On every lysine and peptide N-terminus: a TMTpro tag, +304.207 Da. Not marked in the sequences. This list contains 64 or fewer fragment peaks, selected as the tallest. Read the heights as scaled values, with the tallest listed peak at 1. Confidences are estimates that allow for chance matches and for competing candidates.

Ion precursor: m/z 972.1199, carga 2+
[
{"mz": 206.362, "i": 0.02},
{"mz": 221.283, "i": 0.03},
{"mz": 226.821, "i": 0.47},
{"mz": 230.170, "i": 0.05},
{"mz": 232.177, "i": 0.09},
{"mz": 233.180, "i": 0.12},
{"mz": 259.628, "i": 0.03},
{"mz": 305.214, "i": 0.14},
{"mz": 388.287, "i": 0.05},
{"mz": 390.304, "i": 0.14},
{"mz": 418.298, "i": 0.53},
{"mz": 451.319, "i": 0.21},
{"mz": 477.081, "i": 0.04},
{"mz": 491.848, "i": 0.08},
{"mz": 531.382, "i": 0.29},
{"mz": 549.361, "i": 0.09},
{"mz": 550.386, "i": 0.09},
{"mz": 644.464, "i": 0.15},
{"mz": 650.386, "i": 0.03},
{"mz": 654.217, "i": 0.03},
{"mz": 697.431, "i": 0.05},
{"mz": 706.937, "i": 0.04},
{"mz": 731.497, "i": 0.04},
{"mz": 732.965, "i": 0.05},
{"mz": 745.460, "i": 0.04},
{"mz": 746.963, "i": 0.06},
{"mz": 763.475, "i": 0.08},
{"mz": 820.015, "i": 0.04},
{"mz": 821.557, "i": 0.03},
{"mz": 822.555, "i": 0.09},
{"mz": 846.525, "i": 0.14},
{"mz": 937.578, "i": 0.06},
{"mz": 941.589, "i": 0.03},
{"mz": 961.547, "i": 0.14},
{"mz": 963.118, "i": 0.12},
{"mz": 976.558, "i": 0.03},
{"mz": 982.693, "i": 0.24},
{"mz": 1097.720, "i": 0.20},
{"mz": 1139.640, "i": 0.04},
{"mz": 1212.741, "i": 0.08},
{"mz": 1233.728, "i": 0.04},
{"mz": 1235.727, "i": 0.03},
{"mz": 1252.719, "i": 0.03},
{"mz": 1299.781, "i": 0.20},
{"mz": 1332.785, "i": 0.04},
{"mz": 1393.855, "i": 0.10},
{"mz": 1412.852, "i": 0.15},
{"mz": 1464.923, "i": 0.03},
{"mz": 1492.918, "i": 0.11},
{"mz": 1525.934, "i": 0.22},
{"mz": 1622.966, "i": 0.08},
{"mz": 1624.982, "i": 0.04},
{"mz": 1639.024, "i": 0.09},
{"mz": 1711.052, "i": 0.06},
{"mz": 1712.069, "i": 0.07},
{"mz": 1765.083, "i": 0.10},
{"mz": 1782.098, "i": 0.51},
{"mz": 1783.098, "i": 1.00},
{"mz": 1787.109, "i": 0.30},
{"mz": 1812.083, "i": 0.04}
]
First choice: IILSDDKVK [0.99]
PTMs: only the fixed ones; Molecular formula: C70[13C]21H158N14[15N]6O24; Precursor error: -1.6 ppm; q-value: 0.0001; Measured neutral mass: 1942.225 Da
Fragment annotation: 305.214 = whole tag, 390.304 = a1, 418.298 = b1, 451.319 = y1, 531.382 = b2, 549.361 = y4²⁺, 550.386 = y2, 644.464 = b3, 650.386 = y6²⁺, 697.431 = b7²⁺, 706.937 = y7²⁺, 731.497 = b4, 746.963 = b8²⁺, 763.475 = y8²⁺, 846.525 = b5, 961.547 = b6, 963.118 = parent-H2O²⁺, 982.693 = y3, 1097.720 = y4, 1212.741 = y5, 1299.781 = y6, 1393.855 = b7, 1412.852 = y7, 1464.923 = a8, 1492.918 = b8, 1525.934 = y8

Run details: The sample was digested using trypsin. The experiment used Orbitrap Fusion Lumos as its mass spectrometer.